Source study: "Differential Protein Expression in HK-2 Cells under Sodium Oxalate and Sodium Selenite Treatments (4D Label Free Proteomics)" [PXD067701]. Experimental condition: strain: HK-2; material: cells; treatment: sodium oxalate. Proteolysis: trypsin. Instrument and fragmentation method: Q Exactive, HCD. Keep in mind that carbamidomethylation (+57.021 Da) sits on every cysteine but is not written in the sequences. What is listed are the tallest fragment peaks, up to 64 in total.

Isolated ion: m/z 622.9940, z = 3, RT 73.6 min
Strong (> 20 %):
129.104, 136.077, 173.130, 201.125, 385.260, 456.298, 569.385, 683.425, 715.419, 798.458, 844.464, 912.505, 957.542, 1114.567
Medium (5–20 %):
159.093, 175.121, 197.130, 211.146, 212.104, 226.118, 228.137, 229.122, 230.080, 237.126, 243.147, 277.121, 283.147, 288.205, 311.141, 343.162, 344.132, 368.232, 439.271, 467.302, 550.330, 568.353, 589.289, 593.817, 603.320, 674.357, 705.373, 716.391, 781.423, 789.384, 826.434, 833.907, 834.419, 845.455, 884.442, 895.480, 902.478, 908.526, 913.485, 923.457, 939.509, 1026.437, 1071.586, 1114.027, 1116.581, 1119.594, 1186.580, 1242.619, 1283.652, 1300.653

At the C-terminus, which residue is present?
Arginine [R].

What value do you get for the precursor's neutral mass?
1865.960 Da, from (m/z − 1.00728) × 3.

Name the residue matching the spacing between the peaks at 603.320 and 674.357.
The interval measures 71.037 and matches alanine (A), residue mass 71.037.

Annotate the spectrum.
175.121 y1, 288.205 y2, 603.320 y4, 674.357 y5, 789.384 y6, 902.478 y7, 1114.567 y9, 833.907 y13(2+), 884.442 y14(2+), 201.125 b2, 173.130 a2, 136.077 imm(Y), 159.093 imm(W)

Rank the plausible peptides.
VTYFNKPDIDAWELR
Posterior probability: 0.99

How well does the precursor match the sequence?
The theoretical m/z is 622.9843, which gives an error of +15.5 ppm.

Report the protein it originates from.
Cytochrome c oxidase subunit 5A, mitochondrial (COX5A, P20674), residues 57 to 71.